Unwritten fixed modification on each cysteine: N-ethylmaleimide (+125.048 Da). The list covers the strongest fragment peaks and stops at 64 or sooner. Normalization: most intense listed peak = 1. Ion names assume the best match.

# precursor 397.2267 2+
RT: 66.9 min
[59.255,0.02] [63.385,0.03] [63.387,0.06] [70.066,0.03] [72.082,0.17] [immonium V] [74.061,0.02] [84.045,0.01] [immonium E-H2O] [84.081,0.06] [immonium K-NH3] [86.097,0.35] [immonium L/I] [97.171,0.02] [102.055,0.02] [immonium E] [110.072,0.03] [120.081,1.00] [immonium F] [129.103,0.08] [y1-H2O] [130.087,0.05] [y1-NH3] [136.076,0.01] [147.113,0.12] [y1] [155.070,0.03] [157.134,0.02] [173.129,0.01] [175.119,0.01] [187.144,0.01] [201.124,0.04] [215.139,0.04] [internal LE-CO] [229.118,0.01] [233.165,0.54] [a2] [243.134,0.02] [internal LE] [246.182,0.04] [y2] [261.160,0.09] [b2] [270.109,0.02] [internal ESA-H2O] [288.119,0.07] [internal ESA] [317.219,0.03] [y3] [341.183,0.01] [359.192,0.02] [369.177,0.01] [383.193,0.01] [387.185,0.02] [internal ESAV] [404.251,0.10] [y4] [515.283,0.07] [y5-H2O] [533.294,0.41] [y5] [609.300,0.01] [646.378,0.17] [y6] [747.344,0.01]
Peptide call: FLESAVK (near certain)
Precursor error: +0.9 ppm | Bond coverage: 6 of 6 | From protein: Nucleoporin Nup188 (Nup188, A0A0B4K859) | Location: 566-572 | Species: Drosophila melanogaster

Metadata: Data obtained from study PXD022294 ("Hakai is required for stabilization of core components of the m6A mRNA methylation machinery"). Material from Drosophila melanogaster was analysed. Recorded for this sample: strain: S2R+; material: cells; genotype: control knockdown (lacZ dsRNA). Proteolysis was carried out with trypsin. Note that the data were acquired on Q Exactive Plus with HCD fragmentation.